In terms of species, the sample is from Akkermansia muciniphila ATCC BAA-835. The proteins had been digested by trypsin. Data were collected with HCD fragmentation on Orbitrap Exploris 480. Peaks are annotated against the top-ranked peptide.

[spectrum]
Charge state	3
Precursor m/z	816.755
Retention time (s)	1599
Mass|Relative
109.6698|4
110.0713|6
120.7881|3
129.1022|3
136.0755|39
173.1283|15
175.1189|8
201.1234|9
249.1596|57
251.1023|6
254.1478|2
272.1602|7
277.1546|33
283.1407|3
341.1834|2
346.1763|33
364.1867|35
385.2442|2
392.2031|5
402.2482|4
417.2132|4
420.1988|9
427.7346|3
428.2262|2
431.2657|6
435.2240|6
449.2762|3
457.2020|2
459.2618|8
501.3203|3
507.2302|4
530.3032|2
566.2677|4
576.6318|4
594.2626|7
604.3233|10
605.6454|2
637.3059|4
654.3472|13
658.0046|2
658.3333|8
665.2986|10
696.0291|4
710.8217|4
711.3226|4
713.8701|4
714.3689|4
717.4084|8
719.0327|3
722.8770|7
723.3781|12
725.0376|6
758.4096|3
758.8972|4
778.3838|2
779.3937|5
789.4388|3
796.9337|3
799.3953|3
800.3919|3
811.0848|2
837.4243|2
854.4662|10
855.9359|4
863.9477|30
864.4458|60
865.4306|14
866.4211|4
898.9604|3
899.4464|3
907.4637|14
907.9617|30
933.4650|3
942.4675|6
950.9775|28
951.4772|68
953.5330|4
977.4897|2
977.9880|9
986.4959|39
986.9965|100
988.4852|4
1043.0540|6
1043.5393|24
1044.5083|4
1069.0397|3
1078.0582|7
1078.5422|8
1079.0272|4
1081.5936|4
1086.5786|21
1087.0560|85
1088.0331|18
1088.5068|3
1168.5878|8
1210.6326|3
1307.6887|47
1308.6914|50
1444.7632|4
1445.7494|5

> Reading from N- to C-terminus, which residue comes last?
Arginine, symbol R.

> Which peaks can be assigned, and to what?
mz,ion
110.0713,immonium H
136.0755,immonium Y
173.1283,internal SI-28
175.1189,y1
201.1234,internal SI
249.1596,a2
251.1023,internal YS
254.1478,internal SIA-18
272.1602,internal SIA
277.1546,b2
283.1407,internal PNA
346.1763,b3-18
364.1867,b3
402.2482,y4
420.1988,internal PNAH
427.7346,y8(2+)
435.2240,internal YSIA
459.2618,b4-18
501.3203,y5
530.3032,b5-18
604.3233,y6
654.3472,y12(2+)
713.8701,y13-18(2+)
714.3689,y13-17(2+)
717.4084,y7
722.8770,y13(2+)
723.3781,y13(2+) iso1
811.0848,precursor-17(3+)
854.4662,y8
863.9477,y16(2+)
864.4458,y16(2+) iso1
866.4211,b16(2+)
907.4637,y17(2+)
933.4650,b9
942.4675,y18-17(2+)
950.9775,y18(2+)
953.5330,y9
977.4897,y19-18(2+)
977.9880,y19-17(2+)
986.4959,y19(2+)
1079.0272,b21-18(2+)
1081.5936,y10
1088.0331,b21(2+)
1210.6326,y11
1307.6887,y12
1308.6914,y12 iso1
1444.7632,y13

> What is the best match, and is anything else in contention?
LYSIASSPNAHPEQVHLCVGAVR (prob. 0.99)

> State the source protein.
assimilatory sulfite reductase (NADPH) (Amuc_0631, B2UPJ1), residues 165 to 187.